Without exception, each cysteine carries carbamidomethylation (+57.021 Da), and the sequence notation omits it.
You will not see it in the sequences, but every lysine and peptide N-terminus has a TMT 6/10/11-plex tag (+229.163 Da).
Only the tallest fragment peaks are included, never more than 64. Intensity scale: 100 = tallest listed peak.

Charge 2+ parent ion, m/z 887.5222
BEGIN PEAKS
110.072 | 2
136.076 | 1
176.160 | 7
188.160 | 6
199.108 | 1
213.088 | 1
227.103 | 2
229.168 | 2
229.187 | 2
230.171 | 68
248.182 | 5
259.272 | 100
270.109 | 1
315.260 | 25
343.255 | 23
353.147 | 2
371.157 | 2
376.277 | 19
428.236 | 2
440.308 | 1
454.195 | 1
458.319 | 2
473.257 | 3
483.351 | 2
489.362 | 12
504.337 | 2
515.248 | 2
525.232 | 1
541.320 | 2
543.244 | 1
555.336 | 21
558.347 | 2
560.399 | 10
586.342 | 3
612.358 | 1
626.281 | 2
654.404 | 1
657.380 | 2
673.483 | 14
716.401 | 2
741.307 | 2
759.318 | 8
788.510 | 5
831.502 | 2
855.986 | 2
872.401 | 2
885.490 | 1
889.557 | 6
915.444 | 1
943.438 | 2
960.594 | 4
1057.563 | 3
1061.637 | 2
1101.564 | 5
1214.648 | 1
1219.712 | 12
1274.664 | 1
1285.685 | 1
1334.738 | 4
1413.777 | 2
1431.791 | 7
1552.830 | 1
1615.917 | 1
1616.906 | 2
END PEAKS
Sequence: LPN[+0.9840]GTTATDLALK
Estimated confidence: 0.99
Next best: n/a
Modified residues: deamidation on N3; Calculated mass: 1773.0290 Da; Mass error: +0.5 ppm; Intensity explained: 58%; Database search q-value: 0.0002; Species: Bacillus subtilis; Order taken from the database: none
Interpreted peaks:
BEGIN PEAKS
110.072 | 2 (unassigned)
136.076 | 1 (unassigned)
176.160 | 7 (unassigned)
188.160 | 6 (unassigned)
199.108 | 1 (unassigned)
213.088 | 1 (PN[+0.9840] internal)
227.103 | 2 (unassigned)
229.168 | 2 (unassigned)
229.187 | 2 (unassigned)
230.171 | 68 (cleaved tag)
248.182 | 5 (unassigned)
259.272 | 100 (unassigned)
270.109 | 1 (PN[+0.9840]G internal)
315.260 | 25 (a1)
343.255 | 23 (b1)
353.147 | 2 (unassigned)
371.157 | 2 (PN[+0.9840]GT internal)
376.277 | 19 (y1)
428.236 | 2 (unassigned)
440.308 | 1 (b2)
454.195 | 1 (unassigned)
458.319 | 2 (unassigned)
473.257 | 3 (unassigned)
483.351 | 2 (unassigned)
489.362 | 12 (y2)
504.337 | 2 (unassigned)
515.248 | 2 (unassigned)
525.232 | 1 (unassigned)
541.320 | 2 (unassigned)
543.244 | 1 (PN[+0.9840]GTTA internal)
555.336 | 21 (b3)
558.347 | 2 (unassigned)
560.399 | 10 (y3)
586.342 | 3 (unassigned)
612.358 | 1 (b4)
626.281 | 2 (unassigned)
654.404 | 1 (unassigned)
657.380 | 2 (unassigned)
673.483 | 14 (y4)
716.401 | 2 (y12^2+)
741.307 | 2 (unassigned)
759.318 | 8 (unassigned)
788.510 | 5 (y5)
831.502 | 2 (unassigned)
855.986 | 2 (unassigned)
872.401 | 2 (unassigned)
885.490 | 1 (b7)
889.557 | 6 (y6)
915.444 | 1 (unassigned)
943.438 | 2 (unassigned)
960.594 | 4 (y7)
1057.563 | 3 (unassigned)
1061.637 | 2 (y8)
1101.564 | 5 (b9)
1214.648 | 1 (b10)
1219.712 | 12 (y10)
1274.664 | 1 (unassigned)
1285.685 | 1 (b11)
1334.738 | 4 (y11)
1413.777 | 2 (y12-H2O)
1431.791 | 7 (y12)
1552.830 | 1 (unassigned)
1615.917 | 1 (unassigned)
1616.906 | 2 (unassigned)
END PEAKS

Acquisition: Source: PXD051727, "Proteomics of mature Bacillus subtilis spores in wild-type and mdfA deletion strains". Sample from Bacillus subtilis PY79. Enzyme: trypsin. Source instrument: Orbitrap Fusion.